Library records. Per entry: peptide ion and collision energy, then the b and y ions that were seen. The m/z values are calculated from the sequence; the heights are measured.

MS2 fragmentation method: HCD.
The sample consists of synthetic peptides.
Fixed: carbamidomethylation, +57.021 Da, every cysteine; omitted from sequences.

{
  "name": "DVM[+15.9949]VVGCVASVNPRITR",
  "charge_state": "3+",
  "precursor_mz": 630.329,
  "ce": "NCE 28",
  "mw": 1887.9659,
  "data": {"887.477": [7, "y16++"], "837.943": [164, "y15++"], "764.425": [456, "y14++"], "714.891": [834, "y13++"], "665.356": [1000, "y12++"], "636.846": [114, "y11++"], "560.275": [29, "b5"], "556.830": [45, "y10++"], "507.296": [59, "y9++"], "471.778": [20, "y8++"], "461.206": [156, "b4"], "378.727": [7, "y6++"], "362.138": [316, "b3"], "215.103": [57, "b2"], "175.119": [25, "y1"]}
}

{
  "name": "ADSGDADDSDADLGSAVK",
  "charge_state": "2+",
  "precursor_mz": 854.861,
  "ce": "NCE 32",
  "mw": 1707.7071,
  "data": {"1378.597": [171, "y14"], "1263.570": [427, "y13"], "1192.533": [880, "y12"], "1077.506": [789, "y11"], "962.479": [958, "y10"], "875.447": [512, "y9"], "760.420": [556, "y8"], "689.383": [353, "y7"], "574.356": [708, "y6"], "517.189": [130, "b6"], "461.272": [967, "y5"], "446.152": [555, "b5"], "404.250": [312, "y4"], "331.125": [348, "b4"], "317.218": [271, "y3"], "274.103": [131, "b3"], "246.181": [277, "y2"], "187.071": [1000, "b2"], "147.113": [486, "y1"]}
}

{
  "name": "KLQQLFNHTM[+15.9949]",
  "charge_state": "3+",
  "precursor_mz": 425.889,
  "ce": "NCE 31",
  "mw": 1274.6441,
  "data": {"778.355": [71, "y6"], "665.271": [785, "y5"], "611.388": [249, "b5"], "518.203": [617, "y4"], "498.303": [551, "b4"], "404.160": [339, "y3"], "370.245": [407, "b3"], "333.139": [87, "y5++"], "267.101": [208, "y2"], "249.655": [39, "b4++"], "242.186": [192, "b2"], "185.626": [27, "b3++"], "166.053": [1000, "y1"]}
}

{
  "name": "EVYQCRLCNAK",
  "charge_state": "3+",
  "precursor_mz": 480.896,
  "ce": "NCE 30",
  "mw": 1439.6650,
  "data": {"921.439": [33, "y7"], "761.409": [237, "y6"], "656.318": [36, "y10++"], "606.784": [1000, "y9++"], "525.253": [599, "y8++"], "492.223": [30, "y4"], "461.223": [681, "y7++"], "381.208": [45, "y6++"], "229.118": [25, "b2"], "218.150": [81, "y2"], "147.113": [334, "y1"]}
}

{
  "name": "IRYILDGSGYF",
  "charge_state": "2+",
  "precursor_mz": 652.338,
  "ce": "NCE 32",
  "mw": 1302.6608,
  "data": {"1138.589": [185, "b10"], "975.526": [1000, "b9"], "918.504": [123, "b8"], "831.472": [96, "b7"], "774.451": [365, "b6"], "758.336": [6, "y7"], "659.424": [160, "b5"], "546.340": [124, "b4"], "488.267": [11, "b9++"], "459.756": [6, "b8++"], "433.256": [34, "b3"], "416.240": [34, "b7++"], "387.729": [24, "b6++"], "386.171": [8, "y3"], "330.216": [9, "b5++"], "329.150": [145, "y2"], "270.192": [41, "b2"], "166.086": [484, "y1"]}
}

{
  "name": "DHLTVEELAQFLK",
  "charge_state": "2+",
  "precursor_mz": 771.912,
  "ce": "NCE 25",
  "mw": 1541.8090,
  "data": {"1396.711": [42, "b12"], "1290.730": [621, "y11"], "1283.627": [99, "b11"], "1177.646": [1000, "y10"], "1136.558": [89, "b10"], "1076.599": [369, "y9"], "1008.500": [147, "b9"], "977.530": [484, "y8"], "937.463": [118, "b8"], "848.488": [143, "y7"], "824.378": [121, "b7"], "719.445": [101, "y6"], "714.398": [304, "y12++"], "695.336": [56, "b6"], "642.317": [100, "b11++"], "606.361": [97, "y5"], "566.293": [104, "b5"], "535.324": [126, "y4"], "467.225": [239, "b4"], "407.265": [77, "y3"], "366.177": [778, "b3"], "348.172": [52, "b6++"], "260.197": [116, "y2"], "253.093": [895, "b2"], "147.113": [159, "y1"]}
}

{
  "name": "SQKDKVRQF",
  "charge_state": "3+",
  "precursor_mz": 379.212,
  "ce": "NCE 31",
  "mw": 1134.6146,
  "data": {"792.436": [1000, "y6"], "677.409": [577, "y5"], "549.314": [837, "y4"], "460.769": [410, "y7++"], "459.220": [122, "b4"], "450.246": [844, "y3"], "396.722": [81, "y6++"], "344.193": [65, "b3"], "339.208": [84, "y5++"], "216.098": [271, "b2"], "166.086": [287, "y1"]}
}

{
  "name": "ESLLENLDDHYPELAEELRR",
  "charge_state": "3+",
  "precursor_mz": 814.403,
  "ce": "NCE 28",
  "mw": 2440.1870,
  "data": {"1113.063": [73, "y18++"], "1112.606": [28, "y9"], "1056.521": [594, "y17++"], "999.979": [1000, "y16++"], "935.458": [937, "y15++"], "878.437": [342, "y14++"], "821.895": [680, "y13++"], "799.420": [66, "b7"], "764.381": [325, "y12++"], "706.868": [588, "y11++"], "686.336": [46, "b6"], "638.338": [176, "y10++"], "572.293": [87, "b5"], "556.807": [256, "y9++"], "508.280": [21, "y8++"], "443.759": [68, "y7++"], "443.250": [121, "b4"], "387.217": [27, "y6++"], "330.166": [482, "b3"], "287.177": [36, "y4++"], "222.656": [31, "y3++"], "217.082": [224, "b2"], "175.119": [97, "y1"]}
}

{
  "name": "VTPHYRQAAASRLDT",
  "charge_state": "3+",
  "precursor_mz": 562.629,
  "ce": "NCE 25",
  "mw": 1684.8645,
  "data": {"932.480": [4, "y9"], "804.421": [7, "y8"], "793.905": [34, "y14++"], "783.910": [3, "b14++"], "754.399": [2, "b6"], "743.381": [1000, "y13++"], "733.384": [20, "y7"], "726.397": [2, "b13++"], "694.855": [91, "y12++"], "662.347": [29, "y6"], "626.326": [133, "y11++"], "598.298": [3, "b5"], "591.804": [3, "b11++"], "591.310": [15, "y5"], "548.288": [186, "b10++"], "544.794": [33, "y10++"], "512.770": [30, "b9++"], "504.278": [4, "y4"], "477.251": [34, "b8++"], "441.733": [10, "b7++"], "435.235": [11, "b4"], "377.703": [15, "b6++"], "367.196": [3, "y7++"], "331.677": [3, "y6++"], "235.092": [3, "y2"], "201.123": [370, "b2"], "120.066": [9, "y1"]}
}

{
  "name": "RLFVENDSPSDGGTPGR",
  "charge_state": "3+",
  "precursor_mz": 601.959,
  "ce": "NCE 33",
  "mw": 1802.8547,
  "data": {"1260.585": [7, "b11"], "1159.497": [5, "y12"], "1145.559": [6, "b10"], "1045.454": [20, "y11"], "961.474": [645, "b8"], "930.428": [59, "y10"], "874.442": [1000, "b7"], "843.396": [789, "y9"], "759.415": [201, "b6"], "746.343": [680, "y8"], "659.311": [491, "y7"], "659.307": [491, "b12++"], "645.372": [426, "b5"], "544.284": [809, "y6"], "516.329": [489, "b4"], "487.262": [171, "y5"], "481.241": [27, "b8++"], "465.717": [35, "y10++"], "437.725": [68, "b7++"], "430.241": [60, "y4"], "422.201": [581, "y9++"], "417.261": [209, "b3"], "380.211": [4, "b6++"], "329.193": [303, "y3"], "323.190": [22, "b5++"], "270.192": [59, "b2"], "232.140": [17, "y2"], "175.119": [64, "y1"], "165.100": [27, "y3++"]}
}

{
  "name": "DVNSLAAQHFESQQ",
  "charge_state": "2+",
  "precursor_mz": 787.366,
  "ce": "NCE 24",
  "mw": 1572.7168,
  "data": {"1427.655": [172, "b13"], "1359.629": [50, "y12"], "1299.596": [199, "b12"], "1245.586": [144, "y11"], "1212.564": [759, "b11"], "1158.554": [173, "y10"], "1083.522": [127, "b10"], "1045.470": [1000, "y9"], "974.433": [610, "y8"], "936.453": [101, "b9"], "903.396": [148, "y7"], "799.394": [46, "b8"], "775.337": [229, "y6"], "714.331": [67, "b13++"], "680.318": [108, "y12++"], "671.336": [121, "b7"], "650.302": [52, "b12++"], "638.278": [60, "y5"], "623.297": [21, "y11++"], "606.786": [88, "b11++"], "600.299": [253, "b6"], "579.781": [13, "y10++"], "529.262": [228, "b5"], "491.210": [40, "y4"], "416.178": [439, "b4"], "362.167": [591, "y3"], "329.146": [293, "b3"], "275.135": [217, "y2"], "215.103": [237, "b2"], "147.076": [943, "y1"]}
}